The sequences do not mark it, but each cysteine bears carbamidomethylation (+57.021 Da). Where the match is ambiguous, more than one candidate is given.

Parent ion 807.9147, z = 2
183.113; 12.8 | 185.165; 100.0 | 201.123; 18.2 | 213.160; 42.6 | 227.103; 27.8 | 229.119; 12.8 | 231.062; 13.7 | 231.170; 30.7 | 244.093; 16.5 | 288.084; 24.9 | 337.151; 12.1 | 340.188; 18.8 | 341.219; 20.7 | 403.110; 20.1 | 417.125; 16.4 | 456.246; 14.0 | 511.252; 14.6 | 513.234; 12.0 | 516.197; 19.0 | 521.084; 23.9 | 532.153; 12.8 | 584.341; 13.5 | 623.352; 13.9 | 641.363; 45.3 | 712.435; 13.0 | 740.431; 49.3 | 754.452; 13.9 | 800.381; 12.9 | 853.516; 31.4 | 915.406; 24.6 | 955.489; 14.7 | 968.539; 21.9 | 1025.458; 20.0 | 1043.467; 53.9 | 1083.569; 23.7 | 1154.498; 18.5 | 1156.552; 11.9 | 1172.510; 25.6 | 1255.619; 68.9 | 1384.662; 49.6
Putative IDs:
#1 VLQDKGVLDDGDEVL, 99%
Molecular formula: C69H115N17O27
Calculated mass: 1613.8148 Da
Error: +0.0 ppm
Intensity explained: 65%
Bonds covered: 11 of 14
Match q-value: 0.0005
Protein match: SNU (Yeast Small NUclear ribonucleoprotein associated) homolog (snu-66, O01524)
Protein positions: 219-233
Organism: Caenorhabditis elegans
Neutral mass: 1613.815 Da
Annotated peaks:
183.113; 12.8 unassigned | 185.165; 100.0 a2 | 201.123; 18.2 int. LD-CO | 213.160; 42.6 b2 | 227.103; 27.8 unassigned | 229.119; 12.8 int. LD | 231.062; 13.7 int. DD | 231.170; 30.7 y2 | 244.093; 16.5 int. QD | 288.084; 24.9 int. DDG | 337.151; 12.1 unassigned | 340.188; 18.8 unassigned | 341.219; 20.7 b3 | 403.110; 20.1 int. DDGD | 417.125; 16.4 int. DGDE | 456.246; 14.0 b4 | 511.252; 14.6 unassigned | 513.234; 12.0 unassigned | 516.197; 19.0 unassigned | 521.084; 23.9 unassigned | 532.153; 12.8 unassigned | 584.341; 13.5 b5 | 623.352; 13.9 b6-H2O | 641.363; 45.3 b6 | 712.435; 13.0 a7 | 740.431; 49.3 b7 | 754.452; 13.9 unassigned | 800.381; 12.9 unassigned | 853.516; 31.4 b8 | 915.406; 24.6 unassigned | 955.489; 14.7 unassigned | 968.539; 21.9 b9 | 1025.458; 20.0 unassigned | 1043.467; 53.9 unassigned | 1083.569; 23.7 b10 | 1154.498; 18.5 unassigned | 1156.552; 11.9 unassigned | 1172.510; 25.6 unassigned | 1255.619; 68.9 b12 | 1384.662; 49.6 b13

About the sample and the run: The sample comes from Caenorhabditis elegans. Experimental condition: strain: syp-4::ha(ie29); gfp::cosa-1(meIs8); genotype: HA-tagged SYP-4, GFP-tagged COSA-1; material: meiotic nuclei from germline; time: young adult (48 hours after L1); medium: peptone-enriched nematode growth medium with E. coli OP50; treatment: bait: anti-HA antibody (SYP-4::HA); extract: anti-HA immunoprecipitation, in-gel digestion. Digestion protease: chymotrypsin.